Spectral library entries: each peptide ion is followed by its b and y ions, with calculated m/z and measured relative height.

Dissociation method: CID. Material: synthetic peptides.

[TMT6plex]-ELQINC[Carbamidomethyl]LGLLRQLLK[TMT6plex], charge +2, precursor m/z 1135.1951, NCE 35
359.213[160] b1, 376.276[260] y1, 472.297[170] b2
489.360[150] y2, 600.355[460] b3, 602.444[60] y3
713.440[380] b4, 721.958[60] y10^2, 730.502[170] y4
770.448[110] b11^2, 778.979[120] y11^2, 827.482[240] b5
834.477[150] b12^2, 835.521[20] y12^2, 886.604[260] y5
891.019[220] b13^2, 899.550[160] y13^2, 947.561[639] b14^2
956.092[999] y14^2, 987.513[260] b6, 999.688[360] y6
1100.597[350] b7, 1112.772[529] y7, 1157.619[150] b8
1169.793[410] y8, 1270.703[230] b9, 1282.877[200] y9
1383.787[170] b10, 1442.908[290] y10, 1539.888[320] b11
1556.951[579] y11, 1667.946[40] b12, 1670.035[290] y12
1781.031[250] b13, 1798.093[270] y13, 1894.115[509] b14
1911.177[210] y14

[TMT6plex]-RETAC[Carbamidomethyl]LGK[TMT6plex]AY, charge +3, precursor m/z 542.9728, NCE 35
182.081[106] y1, 193.639[30] b1^2, 253.118[61] y2
258.161[121] b2^2, 308.684[61] b3^2, 334.202[30] y4^2
344.203[197] b4^2, 386.271[61] b1, 390.744[45] y5^2
424.218[605] b5^2, 470.760[45] y6^2, 480.760[272] b6^2
509.271[151] b7^2, 515.314[182] b2, 556.802[30] y8^2
610.376[348] y3, 616.362[15] b3, 621.323[30] y9^2
667.398[999] y4, 687.399[303] b4, 723.419[242] b9^2
780.482[333] y5, 847.429[45] b5, 940.512[76] y6
960.513[30] b6, 1011.549[61] y7, 1017.535[30] b7
1112.597[61] y8

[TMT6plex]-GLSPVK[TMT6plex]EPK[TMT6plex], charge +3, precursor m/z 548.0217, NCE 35
188.642[33] y1^2, 287.192[78] b1, 376.276[289] y1
400.276[78] b2, 473.328[766] y2, 480.318[211] y4^2
487.308[233] b3, 520.847[300] b6^2, 529.852[78] y5^2
578.379[433] y6^2, 584.361[178] b4, 585.368[999] b7^2
602.371[100] y3, 621.895[355] y7^2, 633.895[189] b8^2
678.437[122] y8^2, 683.429[111] b5, 959.629[22] y4
1169.729[11] b7

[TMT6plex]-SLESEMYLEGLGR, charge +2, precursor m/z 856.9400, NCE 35
317.202[300] b1, 345.224[90] y3, 402.246[999] y4
404.222[10] y7^2, 430.286[300] b2, 531.289[270] y5
534.263[10] y9^2, 559.329[769] b3, 577.779[30] y10^2
642.300[40] y11^2, 644.373[230] y6, 646.361[240] b4
698.842[30] y12^2, 775.404[679] b5, 807.436[360] y7
906.444[579] b6, 938.476[490] y8, 1067.519[190] y9
1069.507[699] b7, 1154.551[839] y10, 1182.591[330] b8
1283.594[400] y11, 1311.634[779] b9, 1368.655[250] b10
1396.678[330] y12, 1481.740[80] b11, 1538.761[230] b12

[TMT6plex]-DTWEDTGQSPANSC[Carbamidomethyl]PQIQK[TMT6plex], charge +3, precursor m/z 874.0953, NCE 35
345.197[31] b1, 376.276[165] y1, 421.768[216] y5^2
446.245[10] b2, 501.784[31] y6^2, 504.334[227] y2
545.300[31] y7^2, 602.321[62] y8^2, 617.418[113] y3
632.324[41] b3, 686.366[412] y10^2, 729.882[103] y11^2
745.477[51] y4, 761.367[82] b4, 793.912[31] y12^2
822.422[82] y13^2, 842.530[999] y5, 930.460[41] y15^2
977.441[62] b6, 994.981[51] y16^2, 1002.560[113] y6
1034.463[41] b7, 1089.592[62] y7, 1162.521[206] b8
1203.635[31] y8, 1249.553[247] b9, 1371.725[21] y10
1417.643[21] b11, 1531.686[21] b12, 1618.718[10] b13